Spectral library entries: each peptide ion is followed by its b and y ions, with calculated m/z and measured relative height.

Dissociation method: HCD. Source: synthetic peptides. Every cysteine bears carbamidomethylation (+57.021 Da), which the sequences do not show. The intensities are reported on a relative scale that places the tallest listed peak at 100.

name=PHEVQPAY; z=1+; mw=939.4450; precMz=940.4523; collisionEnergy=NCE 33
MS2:
182.081 <2> [y1]
235.119 <100> [b2]
253.118 <9> [y2]
350.171 <20> [y3]
364.162 <58> [b3]
463.230 <39> [b4]
478.230 <5> [y4]
591.289 <51> [b5]
688.341 <3> [b6]
759.378 <5> [b7]
843.400 <3> [y7]

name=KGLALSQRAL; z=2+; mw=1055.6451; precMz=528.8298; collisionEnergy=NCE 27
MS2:
132.102 <13> [y1]
186.124 <6> [b2]
203.139 <5> [y2]
299.208 <12> [b3]
359.240 <4> [y3]
370.245 <20> [b4]
427.764 <13> [b8^2+]
463.283 <13> [b9^2+]
483.329 <20> [b5]
487.299 <7> [y4]
570.361 <3> [b6]
574.331 <50> [y5]
687.415 <44> [y6]
758.452 <50> [y7]
871.536 <28> [y8]
928.557 <100> [y9]

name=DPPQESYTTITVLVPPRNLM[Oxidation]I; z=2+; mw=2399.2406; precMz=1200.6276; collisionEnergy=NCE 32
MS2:
213.087 <5> [b2]
310.140 <4> [b3]
438.198 <7> [b4]
567.241 <8> [b5]
654.273 <5> [b6]
662.365 <2> [y5]
792.463 <37> [y14^2+]
817.336 <8> [b7]
856.471 <100> [y7]
918.384 <8> [b8]
955.539 <11> [y8]
1019.432 <6> [b9]
1068.623 <10> [y9]
1132.516 <5> [b10]
1143.114 <2> [y20^2+]
1167.692 <4> [y10]
1233.563 <2> [b11]
1268.740 <9> [y11]
1332.632 <1> [b12]
1381.824 <2> [y12]
1445.716 <2> [b13]
1482.871 <1> [y13]
1583.919 <1> [y14]

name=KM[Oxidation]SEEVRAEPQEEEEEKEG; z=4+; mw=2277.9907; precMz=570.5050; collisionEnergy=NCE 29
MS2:
276.138 <2> [b2]
311.131 <2> [b5^2+]
333.177 <15> [y3]
425.177 <1> [y7^2+]
434.543 <5> [b11^3+]
438.716 <3> [b7^2+]
462.219 <17> [y4]
474.234 <5> [b8^2+]
477.558 <5> [b12^3+]
492.212 <1> [b4]
538.756 <100> [b9^2+]
587.282 <23> [b10^2+]
591.262 <21> [y5]
621.255 <5> [b5]
651.311 <75> [b11^2+]
702.294 <11> [y12^2+]
715.833 <50> [b12^2+]
720.305 <34> [y6]
735.327 <3> [b18^3+]
780.354 <20> [b13^2+]
844.875 <7> [b14^2+]
849.347 <14> [y7]
909.397 <2> [b15^2+]
973.918 <4> [b16^2+]
978.390 <10> [y8]
1076.504 <2> [b9]

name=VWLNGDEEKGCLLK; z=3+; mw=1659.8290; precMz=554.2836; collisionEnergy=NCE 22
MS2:
147.113 <1> [y1]
286.155 <24> [b2]
399.239 <2> [b3]
574.784 <3> [y10^2+]
631.806 <19> [y11^2+]
688.348 <100> [y12^2+]
781.388 <21> [y13^2+]

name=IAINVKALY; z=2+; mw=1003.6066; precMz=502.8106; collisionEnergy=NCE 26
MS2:
182.081 <49> [y1]
185.128 <100> [b2]
295.165 <9> [y2]
298.213 <12> [b3]
355.732 <2> [b7^2+]
366.202 <1> [y3]
410.750 <44> [y7^2+]
412.255 <6> [b4]
446.269 <4> [y8^2+]
494.297 <34> [y4]
511.324 <7> [b5]
593.366 <26> [y5]
639.419 <24> [b6]
707.409 <78> [y6]
710.456 <29> [b7]
820.493 <91> [y7]
823.540 <24> [b8]
891.530 <43> [y8]

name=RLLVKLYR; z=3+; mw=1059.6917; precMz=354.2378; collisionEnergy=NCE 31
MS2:
175.119 <38> [y1]
270.192 <40> [b2]
290.184 <5> [y4^2+]
338.182 <50> [y2]
362.266 <8> [b6^2+]
383.277 <85> [b3]
451.266 <100> [y3]
482.345 <22> [b4]
579.361 <55> [y4]
610.440 <13> [b5]
678.430 <8> [y5]

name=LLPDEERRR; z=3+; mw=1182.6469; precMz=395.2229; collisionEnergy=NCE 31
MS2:
175.119 <17> [y1]
227.175 <7> [b2]
244.164 <5> [y3^2+]
308.686 <5> [y4^2+]
373.207 <19> [y5^2+]
430.720 <11> [y6^2+]
479.247 <100> [y7^2+]
535.789 <6> [y8^2+]

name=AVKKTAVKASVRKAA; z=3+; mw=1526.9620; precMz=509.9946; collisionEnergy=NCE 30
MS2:
161.092 <4> [y2]
171.113 <17> [b2]
289.187 <4> [y3]
299.208 <3> [b3]
316.198 <5> [y6^2+]
351.716 <17> [y7^2+]
413.779 <40> [b8^2+]
415.764 <27> [y8^2+]
427.303 <4> [b4]
449.298 <36> [b9^2+]
465.298 <8> [y9^2+]
492.814 <3> [b10^2+]
500.817 <6> [y10^2+]
528.350 <31> [b5]
542.348 <8> [b11^2+]
544.357 <9> [y5]
551.341 <49> [y11^2+]
599.388 <14> [b6]
615.388 <79> [y12^2+]
631.389 <90> [y6]
679.436 <100> [y13^2+]
684.446 <9> [b13^2+]
698.456 <21> [b7]
702.426 <78> [y7]
728.970 <14> [y14^2+]
830.521 <17> [y8]
929.589 <4> [y9]

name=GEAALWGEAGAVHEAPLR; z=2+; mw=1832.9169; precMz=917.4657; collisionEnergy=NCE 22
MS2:
329.146 <6> [b4]
385.256 <24> [y3]
442.230 <29> [b5]
456.293 <38> [y4]
585.336 <16> [y5]
628.309 <44> [b6]
685.330 <8> [b7]
696.855 <60> [y13^2+]
722.394 <55> [y6]
753.397 <43> [y14^2+]
788.915 <22> [y15^2+]
814.373 <21> [b8]
821.463 <20> [y7]
824.434 <48> [y16^2+]
885.410 <36> [b9]
892.500 <7> [y8]
942.432 <7> [b10]
949.521 <50> [y9]
1013.469 <19> [b11]
1020.559 <39> [y10]
1112.537 <27> [b12]
1149.601 <24> [y11]
1206.623 <100> [y12]
1249.596 <9> [b13]
1378.639 <30> [b14]
1392.702 <59> [y13]
1449.676 <29> [b15]

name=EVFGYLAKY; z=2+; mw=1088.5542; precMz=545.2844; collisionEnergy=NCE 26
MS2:
182.081 <23> [y1]
229.118 <32> [b2]
310.176 <28> [y2]
329.184 <2> [y5^2+]
376.187 <3> [b3]
381.213 <27> [y3]
431.229 <44> [y7^2+]
433.208 <2> [b4]
494.297 <42> [y4]
596.271 <2> [b5]
657.361 <23> [y5]
709.356 <3> [b6]
714.382 <66> [y6]
780.393 <4> [b7]
861.451 <100> [y7]
908.488 <2> [b8]
960.519 <2> [y8]

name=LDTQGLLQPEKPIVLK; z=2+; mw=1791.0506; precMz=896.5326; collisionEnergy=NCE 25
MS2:
147.113 <14> [y1]
229.118 <100> [b2]
260.197 <23> [y2]
330.166 <75> [b3]
359.265 <15> [y3]
458.225 <5> [b4]
472.349 <8> [y4]
515.246 <12> [b5]
569.402 <21> [y5]
612.335 <3> [b11^2+]
628.330 <25> [b6]
639.413 <2> [y11^2+]
660.862 <15> [b12^2+]
667.924 <7> [y12^2+]
697.497 <9> [y6]
717.404 <10> [b13^2+]
731.953 <5> [y13^2+]
741.414 <18> [b7]
766.938 <4> [b14^2+]
782.477 <38> [y14^2+]
823.480 <3> [b15^2+]
826.540 <2> [y7]
839.991 <11> [y15^2+]
869.473 <36> [b8]
923.592 <100> [y8]
966.525 <3> [b9]
1051.651 <22> [y9]
1095.568 <6> [b10]
1164.735 <26> [y10]
1223.663 <3> [b11]
1277.819 <5> [y11]
1320.716 <5> [b12]
1334.841 <10> [y12]
1433.800 <9> [b13]
1462.899 <77> [y13]
1532.868 <8> [b14]
1563.947 <38> [y14]
1645.952 <5> [b15]